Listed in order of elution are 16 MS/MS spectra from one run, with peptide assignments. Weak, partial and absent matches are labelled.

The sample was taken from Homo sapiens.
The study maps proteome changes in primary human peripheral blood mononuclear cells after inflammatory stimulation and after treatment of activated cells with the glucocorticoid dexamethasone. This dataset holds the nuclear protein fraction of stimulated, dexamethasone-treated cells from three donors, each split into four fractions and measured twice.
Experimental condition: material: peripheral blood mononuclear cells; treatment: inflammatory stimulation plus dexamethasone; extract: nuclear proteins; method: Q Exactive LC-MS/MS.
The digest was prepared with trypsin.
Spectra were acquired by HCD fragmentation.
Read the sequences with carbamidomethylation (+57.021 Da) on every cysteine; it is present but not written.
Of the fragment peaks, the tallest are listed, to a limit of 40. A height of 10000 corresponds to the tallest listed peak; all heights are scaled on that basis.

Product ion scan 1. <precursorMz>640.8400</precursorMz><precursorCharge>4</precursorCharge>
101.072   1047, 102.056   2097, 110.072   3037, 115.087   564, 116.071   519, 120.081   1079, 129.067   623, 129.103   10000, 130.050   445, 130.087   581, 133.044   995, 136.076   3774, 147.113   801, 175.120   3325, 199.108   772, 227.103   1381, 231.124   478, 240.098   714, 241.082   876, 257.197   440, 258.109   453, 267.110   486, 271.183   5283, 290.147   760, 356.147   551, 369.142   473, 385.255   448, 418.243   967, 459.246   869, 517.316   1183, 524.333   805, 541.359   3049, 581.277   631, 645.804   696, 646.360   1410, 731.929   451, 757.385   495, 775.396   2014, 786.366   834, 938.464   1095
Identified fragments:
129.10 b2^2+
136.08 imm. Y
175.12 y1
110.07 imm. H
102.06 imm. E
775.40 y6
646.36 y5
517.32 y4
938.46 y7
101.07 imm. Q
133.04 imm. C(cam)
418.24 y3
290.15 y2
757.39 y6-18
267.11 int. HE
257.20 b2
First choice: KKLTGIKHELQANCYEEVKDR with an M+1 precursor (probable, 90%)
Chemical formula: C110H183N33O35S | Calculated monoisotopic mass: 2558.3275 Da | From protein: Cofilin-1 (CFL1, P23528) | Taxon: Homo sapiens | Measured neutral mass: 2559.331 Da (M+1 peak)

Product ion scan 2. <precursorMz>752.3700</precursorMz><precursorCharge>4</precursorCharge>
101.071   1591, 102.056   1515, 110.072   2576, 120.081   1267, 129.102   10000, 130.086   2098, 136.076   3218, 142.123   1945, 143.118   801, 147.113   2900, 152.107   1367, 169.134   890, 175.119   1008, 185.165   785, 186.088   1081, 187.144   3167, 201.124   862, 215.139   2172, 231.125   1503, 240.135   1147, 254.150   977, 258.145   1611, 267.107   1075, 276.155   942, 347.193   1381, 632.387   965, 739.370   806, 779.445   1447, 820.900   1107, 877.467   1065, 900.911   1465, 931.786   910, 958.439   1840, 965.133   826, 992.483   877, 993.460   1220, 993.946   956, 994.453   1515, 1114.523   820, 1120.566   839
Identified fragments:
129.10 y1-18
136.08 imm. Y
187.14 a2
147.11 y1
110.07 imm. H
215.14 b2
130.09 y1-17
958.44 y15^2+
258.15 y2-18
101.07 imm. Q
102.06 imm. E
994.45 y16^2+ M+1
900.91 y14^2+
779.45 b7
347.19 y3
820.90 y13^2+
267.11 int. HE
877.47 y7
254.15 b3-18
632.39 b6-18
993.95 y16^2+
276.16 y2
992.48 y8
1120.57 y9
965.13 y24^3+
1114.52 y18^2+
739.37 y12^2+
First choice: LTGIKHELQAN(+0.98)CYEEVKDRCTLAEK (probable, 90%); else LTGIKHELQ(+0.98)ANCYEEVKDRCTLAEK (outside chance, 10%)
The site of the modification is ambiguous.
Chemical formula: C127H208N36O44S2 | Calculated monoisotopic mass: 3005.4587 Da | Error: -2.6 ppm | From protein: Cofilin-1 (CFL1, P23528) | Taxon: Homo sapiens | Measured neutral mass: 3005.451 Da

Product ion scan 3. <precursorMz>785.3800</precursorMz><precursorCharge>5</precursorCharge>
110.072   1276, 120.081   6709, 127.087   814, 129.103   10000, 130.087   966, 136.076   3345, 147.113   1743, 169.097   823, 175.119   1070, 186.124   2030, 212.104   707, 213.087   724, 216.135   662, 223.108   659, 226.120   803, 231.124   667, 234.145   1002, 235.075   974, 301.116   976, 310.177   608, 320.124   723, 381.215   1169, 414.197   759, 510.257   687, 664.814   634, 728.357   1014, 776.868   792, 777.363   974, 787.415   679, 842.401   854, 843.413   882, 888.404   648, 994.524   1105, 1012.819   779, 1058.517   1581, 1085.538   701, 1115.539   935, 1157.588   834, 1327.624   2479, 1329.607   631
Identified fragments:
129.10 y1-18
120.08 imm. F
136.08 imm. Y
1327.62 y12
186.12 b2
147.11 y1
110.07 imm. H
381.22 y3
234.15 y2
235.08 int. M(+15.99)S
130.09 y1-17
1115.54 y10
169.10 b2-17
213.09 int. PD
510.26 y4
216.14 y2-18
888.40 b8
First choice: GKM(+15.99)SSYAFFVQTCREEHKKKHPDASVNFSEFSK (probable, 90%)
Chemical formula: C173H260N48O53S2 | Calculated monoisotopic mass: 3921.8567 Da | Error: +1.8 ppm | From protein: High mobility group protein B1 (HMGB1, P09429) | Taxon: Homo sapiens | Measured neutral mass: 3921.864 Da

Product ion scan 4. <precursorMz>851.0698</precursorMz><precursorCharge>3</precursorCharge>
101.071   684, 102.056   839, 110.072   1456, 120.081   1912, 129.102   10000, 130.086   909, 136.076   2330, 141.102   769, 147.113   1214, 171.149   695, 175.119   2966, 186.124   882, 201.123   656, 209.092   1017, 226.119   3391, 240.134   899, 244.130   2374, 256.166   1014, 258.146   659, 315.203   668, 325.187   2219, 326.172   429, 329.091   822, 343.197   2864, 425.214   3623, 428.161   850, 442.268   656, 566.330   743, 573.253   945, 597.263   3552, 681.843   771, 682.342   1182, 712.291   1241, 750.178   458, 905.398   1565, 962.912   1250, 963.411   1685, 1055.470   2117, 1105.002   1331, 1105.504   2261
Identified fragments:
425.21 y3
597.26 y5
226.12 b2-18
175.12 y1
343.20 b3
244.13 b2
136.08 imm. Y
1105.50 y18^2+ M+1
325.19 b3-18
1055.47 y17^2+
963.41 y15^2+ M+1
905.40 y14^2+
1105.00 y18^2+
962.91 y15^2+
712.29 y6
256.17 int. VVG
573.25 y9^2+
186.12 int. GK
566.33 b10^2+
315.20 a3
442.27 b4
326.17 b3-17
First choice: DKVVGKDYLLCDYNRDGDSYR (secure, 99%)
Chemical formula: C109H167N31O38S | Calculated monoisotopic mass: 2550.1809 Da | Error: +2.6 ppm | From protein: F-actin-capping protein subunit beta (CAPZB, P47756) | Taxon: Homo sapiens | Measured neutral mass: 2550.188 Da

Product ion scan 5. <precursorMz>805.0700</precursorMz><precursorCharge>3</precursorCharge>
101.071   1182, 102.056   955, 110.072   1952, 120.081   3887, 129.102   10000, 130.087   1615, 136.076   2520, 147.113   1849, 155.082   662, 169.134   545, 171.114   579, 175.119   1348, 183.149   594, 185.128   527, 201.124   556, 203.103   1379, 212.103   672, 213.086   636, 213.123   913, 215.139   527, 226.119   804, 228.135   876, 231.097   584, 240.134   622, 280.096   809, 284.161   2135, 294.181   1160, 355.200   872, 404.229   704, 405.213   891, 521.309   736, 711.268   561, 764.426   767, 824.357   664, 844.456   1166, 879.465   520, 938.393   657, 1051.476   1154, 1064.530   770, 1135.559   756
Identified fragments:
129.10 y1-18
120.08 imm. F
110.07 imm. H
147.11 y1
130.09 y1-17
203.10 a2
101.07 imm. Q
294.18 y2
1051.48 b9
102.06 imm. E
405.21 y3-17
228.14 int. IN
1064.53 y10
764.43 y7
1135.56 y11
521.31 y4
404.23 y3-18
824.36 b7
938.39 b8
213.09 b2-18
231.10 b2
171.11 int. VA
711.27 b6
879.47 y8
First choice: TENNDHINLKVAGQDGSVVQFK (uncertain, 60%); else TENN(+0.98)NHINLKVAGQDGSVVQFK (outside chance, 10%); else TENNN(+0.98)HINLKVAGQDGSVVQFK (outside chance, 10%); else TEN(+0.98)NNHINLKVAGQDGSVVQFK (outside chance, 5%)
Measured neutral mass: 2412.188 Da

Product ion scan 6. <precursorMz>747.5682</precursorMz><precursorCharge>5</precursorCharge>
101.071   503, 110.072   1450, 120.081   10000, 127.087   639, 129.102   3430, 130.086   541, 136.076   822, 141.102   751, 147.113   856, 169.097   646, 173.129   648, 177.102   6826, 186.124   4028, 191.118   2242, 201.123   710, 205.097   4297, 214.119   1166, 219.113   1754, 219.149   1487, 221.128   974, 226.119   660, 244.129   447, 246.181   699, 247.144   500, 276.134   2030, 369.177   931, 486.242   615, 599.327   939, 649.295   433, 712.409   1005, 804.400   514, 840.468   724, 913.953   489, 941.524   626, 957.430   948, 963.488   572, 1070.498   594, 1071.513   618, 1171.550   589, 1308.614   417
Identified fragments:
120.08 imm. F
177.10 a2
205.10 b2
129.10 y1-18
191.12 int. FA-28
276.13 b3
219.11 int. FA
219.15 int. FV-28
110.07 imm. H
957.43 y8
147.11 y1
136.08 imm. Y
201.12 int. VT
246.18 y2
173.13 int. VT-28
1071.51 y27^3+
1070.50 y9
1171.55 y10
963.49 y16^2+
130.09 y1-17
101.07 imm. Q
247.14 int. FV
913.95 y15^2+
244.13 int. DK
649.30 y5
1308.61 y11
First choice: GFAFVTFDDHDTVDKIVVQKYHTINGHNCEVK (probable, 90%)
Chemical formula: C167H249N45O51S | Calculated monoisotopic mass: 3732.7995 Da | Error: +1.4 ppm | From protein: Heterogeneous nuclear ribonucleoprotein A3 (HNRNPA3, P51991) | Taxon: Homo sapiens | Measured neutral mass: 3732.805 Da

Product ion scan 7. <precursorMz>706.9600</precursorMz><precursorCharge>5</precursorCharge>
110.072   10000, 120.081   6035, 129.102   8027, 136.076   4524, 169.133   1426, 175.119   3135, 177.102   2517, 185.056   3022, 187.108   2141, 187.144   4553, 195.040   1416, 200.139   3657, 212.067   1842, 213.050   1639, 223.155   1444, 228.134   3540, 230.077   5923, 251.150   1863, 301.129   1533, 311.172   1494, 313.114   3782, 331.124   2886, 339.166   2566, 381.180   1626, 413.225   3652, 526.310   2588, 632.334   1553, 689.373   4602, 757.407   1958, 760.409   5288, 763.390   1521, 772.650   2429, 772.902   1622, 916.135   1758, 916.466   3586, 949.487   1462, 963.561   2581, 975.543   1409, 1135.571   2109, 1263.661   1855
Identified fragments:
110.07 imm. H
120.08 imm. F
230.08 b2
760.41 y6
689.37 y5
136.08 imm. Y
313.11 b3-18
200.14 int. KA
413.23 y3
916.47 y21^3+ M+1
175.12 y1
331.12 b3
526.31 y4
1135.57 y9
757.41 y12^2+
251.15 int. IH
1263.66 y10
212.07 b2-18
916.14 y21^3+
213.05 b2-17
632.33 y10^2+
301.13 int. HY
223.16 int. IH-28
975.54 y8
First choice: DNTIN(+0.98)LIHTFRDYLHYHIKCSKAYIHTR (probable, 85%); else DNTINLIHTFRDYLHYHIKCSKAYIHTR with an M+1 precursor (outside chance, 5%)
Deamidation and a 13C precursor both add about 1 Da.
Chemical formula: C159H240N46O44S | Calculated monoisotopic mass: 3529.7677 Da | Error: -1.2 ppm | From protein: Actin-related protein 2/3 complex subunit 2 (ARPC2, O15144) | Taxon: Homo sapiens | Measured neutral mass: 3529.764 Da

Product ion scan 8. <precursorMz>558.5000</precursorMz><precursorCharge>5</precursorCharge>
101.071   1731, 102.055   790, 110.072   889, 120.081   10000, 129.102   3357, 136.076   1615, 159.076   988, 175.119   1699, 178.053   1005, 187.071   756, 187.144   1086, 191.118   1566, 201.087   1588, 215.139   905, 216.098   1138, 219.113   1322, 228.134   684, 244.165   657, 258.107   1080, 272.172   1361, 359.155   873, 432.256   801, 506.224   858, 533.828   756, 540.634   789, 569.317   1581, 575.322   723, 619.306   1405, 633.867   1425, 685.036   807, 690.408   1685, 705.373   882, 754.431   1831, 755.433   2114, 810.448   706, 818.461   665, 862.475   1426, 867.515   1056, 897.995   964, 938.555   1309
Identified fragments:
120.08 imm. F
755.43 y6 M+1
754.43 y6
101.07 imm. Q
175.12 y1
690.41 y12^2+
201.09 int. EA
569.32 y4
191.12 int. AF-28
862.48 y15^2+
633.87 y11^2+
619.31 b6
219.11 int. AF
938.56 y8
216.10 int. SQ
187.14 a2
258.11 int. QE
867.52 y7
159.08 int. TG
898.00 y16^2+
215.14 b2
110.07 imm. H
359.16 int. TGEA
432.26 y3
102.06 imm. E
533.83 y9^2+
187.07 int. GE
575.32 y15^3+
810.45 y14-17^2+
228.13 int. VQ
244.17 a3
First choice: ITGEAFVQFASQELAEKALGKHKER with an M+1 precursor (uncertain, 60%); else ITGEAFVQ(+0.98)FASQELAEKALGKHKER (outside chance, 30%)
Deamidation and a 13C precursor both add about 1 Da.
From protein: Heterogeneous nuclear ribonucleoprotein F (HNRNPF, P52597) | Taxon: Homo sapiens | Measured neutral mass: 2787.464 Da (M+1 peak)

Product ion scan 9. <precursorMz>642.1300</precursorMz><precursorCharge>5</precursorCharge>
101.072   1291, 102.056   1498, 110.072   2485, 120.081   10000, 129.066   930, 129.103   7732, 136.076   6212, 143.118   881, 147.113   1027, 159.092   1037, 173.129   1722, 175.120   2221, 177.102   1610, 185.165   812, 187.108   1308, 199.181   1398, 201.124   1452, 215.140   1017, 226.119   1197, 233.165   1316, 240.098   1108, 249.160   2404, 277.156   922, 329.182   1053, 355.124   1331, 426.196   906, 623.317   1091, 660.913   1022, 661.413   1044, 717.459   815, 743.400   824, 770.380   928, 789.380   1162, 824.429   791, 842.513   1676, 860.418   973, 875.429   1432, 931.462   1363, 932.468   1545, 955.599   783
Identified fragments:
120.08 imm. F
129.10 y1-18
932.47 y8 M+1
102.06 imm. E
875.43 y15^2+
931.46 y8
355.12 b3-17
101.07 a1
789.38 y6
240.10 b2-17
623.32 b6-18
147.11 y1
860.42 y7
770.38 b7-18
First choice: QQDVLGFLEANKIGFEEKDIAANEENRK with an M+1 precursor (uncertain, 60%)
Measured neutral mass: 3205.614 Da (M+1 peak)

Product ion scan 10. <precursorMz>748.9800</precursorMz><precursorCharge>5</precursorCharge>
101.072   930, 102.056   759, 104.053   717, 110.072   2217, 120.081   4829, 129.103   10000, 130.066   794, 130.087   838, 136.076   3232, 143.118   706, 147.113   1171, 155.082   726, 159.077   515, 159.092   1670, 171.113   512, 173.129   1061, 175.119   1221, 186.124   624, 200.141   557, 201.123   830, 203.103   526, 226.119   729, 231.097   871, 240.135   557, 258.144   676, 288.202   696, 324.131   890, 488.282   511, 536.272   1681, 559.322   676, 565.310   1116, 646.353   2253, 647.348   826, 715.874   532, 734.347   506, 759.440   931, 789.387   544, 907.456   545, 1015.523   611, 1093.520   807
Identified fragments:
129.10 y1-18
136.08 imm. Y
110.07 imm. H
536.27 y4
159.09 imm. W
147.11 y1
565.31 b5
101.07 imm. Q
324.13 int. GEH
130.09 y1-17
1093.52 y9
102.06 imm. E
104.05 imm. M
258.14 y2-18
907.46 y7
789.39 y20^3+
First choice: IKGEHPGLSIGDVAKKLGEMWNNTAADDKQPYEK with an M+1 precursor (outside chance, 35%); else IKGEHPGLSIGDVAKKLGEMWN(+0.98)NTAADDKQPYEK (outside chance, 10%); else IKGEHPGLSIGDVAKKLGEMWNN(+0.98)TAADDKQPYEK (outside chance, 10%)
Measured neutral mass: 3739.864 Da (M+1 peak)

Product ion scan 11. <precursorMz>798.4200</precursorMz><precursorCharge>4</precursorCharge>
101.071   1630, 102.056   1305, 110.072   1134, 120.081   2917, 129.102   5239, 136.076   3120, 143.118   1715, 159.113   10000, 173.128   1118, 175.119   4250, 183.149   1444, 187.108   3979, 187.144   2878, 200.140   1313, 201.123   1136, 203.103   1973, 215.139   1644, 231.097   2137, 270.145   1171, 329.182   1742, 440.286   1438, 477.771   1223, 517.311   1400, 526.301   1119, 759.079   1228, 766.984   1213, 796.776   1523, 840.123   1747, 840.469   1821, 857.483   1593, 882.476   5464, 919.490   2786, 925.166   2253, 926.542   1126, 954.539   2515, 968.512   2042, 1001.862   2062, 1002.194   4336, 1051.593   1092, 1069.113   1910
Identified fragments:
159.11 a2
882.48 y24^3+
1002.19 y27^3+ M+1
175.12 y1
187.11 b2
136.08 imm. Y
925.17 y25^3+
1001.86 y27^3+
101.07 imm. Q
796.78 y21^3+
102.06 imm. E
759.08 y20^3+
270.15 b3-18
First choice: SVTEQGAELSNEERNLLSVAYKNVVGARR with an M+1 precursor (uncertain, 45%)
Measured neutral mass: 3189.651 Da (M+1 peak)

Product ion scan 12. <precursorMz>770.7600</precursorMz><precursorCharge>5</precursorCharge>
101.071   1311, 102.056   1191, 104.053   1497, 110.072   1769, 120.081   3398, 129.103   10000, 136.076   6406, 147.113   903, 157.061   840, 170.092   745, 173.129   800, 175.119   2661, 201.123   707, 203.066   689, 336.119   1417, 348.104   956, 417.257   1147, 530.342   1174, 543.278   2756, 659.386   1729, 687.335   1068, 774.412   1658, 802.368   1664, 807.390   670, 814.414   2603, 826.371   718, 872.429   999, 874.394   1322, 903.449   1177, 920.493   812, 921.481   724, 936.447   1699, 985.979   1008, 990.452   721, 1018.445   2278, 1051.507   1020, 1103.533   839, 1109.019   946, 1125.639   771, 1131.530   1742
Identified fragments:
136.08 imm. Y
543.28 y12^3+
175.12 y1
814.41 y12^2+
1018.45 b9
1131.53 b10
659.39 y5
936.45 y14^2+
802.37 b7
774.41 y6
104.05 imm. M
874.39 b15^2+
101.07 imm. Q
102.06 imm. E
903.45 y7
530.34 y4
417.26 y3
687.34 b6
1051.51 y16^2+
985.98 y15^2+
1109.02 y17^2+
1103.53 a10
990.45 a9
203.07 b2
First choice: SDQSRLDSELKNMQDMVEDYRNKYEDEINKR with an M+1 precursor (outside chance, 35%); else SDQSRLDSELKN(+0.98)MQDMVEDYRNKYEDEINKR (outside chance, 30%); else SDQSRLDSELKNMQ(+0.98)DMVEDYRNKYEDEINKR (outside chance, 20%)
From protein: Keratin, type II cytoskeletal 1 (KRT1, P04264) | Taxon: Homo sapiens | Measured neutral mass: 3848.764 Da (M+1 peak)

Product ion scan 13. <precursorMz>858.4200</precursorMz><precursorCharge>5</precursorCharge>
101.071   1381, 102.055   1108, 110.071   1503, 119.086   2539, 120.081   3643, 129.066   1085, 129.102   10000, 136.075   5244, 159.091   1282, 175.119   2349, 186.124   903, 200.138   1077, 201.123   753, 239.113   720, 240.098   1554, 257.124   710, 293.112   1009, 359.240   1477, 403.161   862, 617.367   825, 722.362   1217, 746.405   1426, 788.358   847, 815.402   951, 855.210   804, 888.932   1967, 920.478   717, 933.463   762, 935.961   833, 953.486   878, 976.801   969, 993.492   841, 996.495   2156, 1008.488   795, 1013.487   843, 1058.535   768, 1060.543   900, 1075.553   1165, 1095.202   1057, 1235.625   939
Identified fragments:
136.08 imm. Y
120.08 imm. F
175.12 y1
996.50 y18^2+
888.93 y16^2+
240.10 b2-17
359.24 y3
101.07 a1
159.09 imm. W
722.36 y13^2+
102.06 imm. E
200.14 int. AK
293.11 int. YE
815.40 y15^2+
1060.54 y19^2+
403.16 b3-17
788.36 b7-18
201.12 int. LS
239.11 b2-18
257.12 b2
First choice: QQYESVAAKNLQEAEEWYKSKFADLSEAANRNNDALR with an M+1 precursor (favoured, 80%); else QQYESVAAKN(+0.98)LQEAEEWYKSKFADLSEAANRNNDALR (outside chance, 5%)
Deamidation and a 13C precursor both add about 1 Da.
From protein: Vimentin (VIM, P08670) | Taxon: Homo sapiens | Measured neutral mass: 4287.064 Da (M+1 peak)

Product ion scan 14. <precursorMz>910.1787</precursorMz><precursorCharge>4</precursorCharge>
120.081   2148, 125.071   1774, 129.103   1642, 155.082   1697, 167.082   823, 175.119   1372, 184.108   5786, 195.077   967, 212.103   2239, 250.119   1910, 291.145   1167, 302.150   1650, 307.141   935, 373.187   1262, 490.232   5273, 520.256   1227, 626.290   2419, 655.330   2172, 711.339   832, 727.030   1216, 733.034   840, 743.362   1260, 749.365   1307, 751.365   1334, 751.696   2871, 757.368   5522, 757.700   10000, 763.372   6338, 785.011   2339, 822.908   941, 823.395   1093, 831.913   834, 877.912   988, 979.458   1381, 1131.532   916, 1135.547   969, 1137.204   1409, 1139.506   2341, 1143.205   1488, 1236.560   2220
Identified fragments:
763.37 y20^3+
184.11 a2
490.23 y8^2+
626.29 int. PRDAAD
212.10 b2
120.08 imm. F
302.15 int. PGF
979.46 y8
175.12 y1
373.19 int. PGFA
520.26 int. PGFAF
291.15 b3-18
823.40 y14-17^2+
1135.55 y20-18^2+
195.08 b2-17
822.91 y14-18^2+
831.91 y14^2+
First choice: NPPGFAFVEFEDPRDAADAVRELDGRTLCGCR (uncertain, 60%)
Measured neutral mass: 3636.686 Da

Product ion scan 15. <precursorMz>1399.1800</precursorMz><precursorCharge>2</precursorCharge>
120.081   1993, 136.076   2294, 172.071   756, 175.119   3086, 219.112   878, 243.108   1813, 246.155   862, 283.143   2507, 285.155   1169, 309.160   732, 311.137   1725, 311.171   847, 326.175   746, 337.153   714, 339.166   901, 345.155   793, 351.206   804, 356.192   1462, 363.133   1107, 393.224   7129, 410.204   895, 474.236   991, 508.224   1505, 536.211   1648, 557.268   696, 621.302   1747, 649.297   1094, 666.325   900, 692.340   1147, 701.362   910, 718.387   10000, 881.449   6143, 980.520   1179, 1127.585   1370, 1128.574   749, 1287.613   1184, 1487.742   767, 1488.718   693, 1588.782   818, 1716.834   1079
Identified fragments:
718.39 y6
393.22 y3
881.45 y7
175.12 y1
283.14 a2
136.08 imm. Y
120.08 imm. F
243.11 int. AGN
311.14 b2
536.21 b5-17
508.22 int. SLCF
356.19 int. AGNL
1127.59 y9
1287.61 y10
980.52 y8
285.16 int. GNL
649.30 b6-17
1716.83 y15
701.36 y6-17
666.33 b6
410.20 int. FVY
219.11 int. FA
246.16 y2
1588.78 y13
1487.74 y12
172.07 int. GN
First choice: YFAGNLASGGAAGATSLCFVYPLDFAR with an M+1 precursor (probable, 90%)
Chemical formula: C128H186N32O37S | Calculated monoisotopic mass: 2795.3377 Da | Measured neutral mass: 2796.345 Da (M+1 peak)

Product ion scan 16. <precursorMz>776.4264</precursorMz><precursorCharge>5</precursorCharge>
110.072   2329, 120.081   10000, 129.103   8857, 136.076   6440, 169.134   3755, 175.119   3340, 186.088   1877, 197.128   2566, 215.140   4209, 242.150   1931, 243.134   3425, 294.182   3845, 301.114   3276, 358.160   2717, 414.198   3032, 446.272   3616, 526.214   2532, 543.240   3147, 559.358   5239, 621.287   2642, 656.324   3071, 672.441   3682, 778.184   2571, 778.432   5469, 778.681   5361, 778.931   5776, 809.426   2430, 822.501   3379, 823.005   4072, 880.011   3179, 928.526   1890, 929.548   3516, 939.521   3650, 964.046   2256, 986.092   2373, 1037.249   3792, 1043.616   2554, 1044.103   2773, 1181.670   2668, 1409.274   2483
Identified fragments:
120.08 imm. F
559.36 y5
215.14 a2
823.01 y15^2+ M+1
294.18 int. PPV
1037.25 y28^3+
169.13 int. PV-28
672.44 y6
939.52 y25^3+
446.27 y4
929.55 y17^2+
243.13 b2
822.50 y15^2+
175.12 y1
301.11 int. DAN
880.01 y16^2+
543.24 b5
656.32 b6
414.20 int. DANL
358.16 b3
621.29 int. PPVPDD
197.13 int. PV
1043.62 y19^2+
526.21 b5-17
986.09 y18^2+
186.09 int. AN
First choice: IEDANLIPPVPDDKFQDLVDAVRAEKGFLLLASLR (probable, 90%)
Chemical formula: C176H285N45O53 | Calculated monoisotopic mass: 3877.0989 Da | Error: -0.9 ppm | From protein: Thrombospondin-1 (THBS1, P07996) | Taxon: Homo sapiens | Measured neutral mass: 3877.096 Da